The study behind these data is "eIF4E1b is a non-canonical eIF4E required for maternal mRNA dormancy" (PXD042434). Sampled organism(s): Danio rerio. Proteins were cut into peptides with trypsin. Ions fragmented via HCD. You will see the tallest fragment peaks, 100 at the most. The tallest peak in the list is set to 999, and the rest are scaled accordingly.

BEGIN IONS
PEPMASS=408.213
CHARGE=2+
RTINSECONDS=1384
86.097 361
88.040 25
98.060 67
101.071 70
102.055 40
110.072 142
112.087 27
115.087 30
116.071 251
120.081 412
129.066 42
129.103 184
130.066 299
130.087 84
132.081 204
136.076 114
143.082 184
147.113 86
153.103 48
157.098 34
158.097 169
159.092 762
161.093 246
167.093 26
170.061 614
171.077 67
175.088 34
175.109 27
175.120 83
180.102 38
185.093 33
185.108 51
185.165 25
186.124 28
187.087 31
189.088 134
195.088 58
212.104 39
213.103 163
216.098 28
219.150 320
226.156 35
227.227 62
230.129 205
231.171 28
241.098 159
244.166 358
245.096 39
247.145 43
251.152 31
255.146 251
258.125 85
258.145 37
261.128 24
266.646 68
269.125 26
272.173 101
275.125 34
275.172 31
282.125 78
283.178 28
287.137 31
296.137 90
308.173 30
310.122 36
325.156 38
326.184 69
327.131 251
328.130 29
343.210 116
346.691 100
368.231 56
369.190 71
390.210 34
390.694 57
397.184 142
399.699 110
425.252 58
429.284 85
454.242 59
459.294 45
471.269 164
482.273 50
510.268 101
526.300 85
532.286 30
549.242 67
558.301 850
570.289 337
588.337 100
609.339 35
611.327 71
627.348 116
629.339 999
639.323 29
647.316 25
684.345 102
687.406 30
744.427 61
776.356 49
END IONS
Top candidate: WASQAPR
Probability correct: 99%
Runners-up: none
Chemical formula: C36H54N12O10
Theoretical neutral mass: 814.4086 Da
Intensity explained: 33%
Cleavages seen: 6 of 6
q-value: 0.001
Observed mass: 814.411 Da
Stretches of unproven order: none
Fragment annotation:
Q immonium	101.071
R-NH3 immonium	112.087
W immonium	159.092
y1	175.120
a2	230.129
y2-NH3	255.146
b2	258.125
internal ASQ-H2O	269.125
y2	272.173
internal ASQ	287.137
y3-NH3	326.184
y3	343.210
precursor-NH3++	399.699
y4-NH3	454.242
y4	471.269
y5	558.301
y6-H2O	611.327
y6	629.339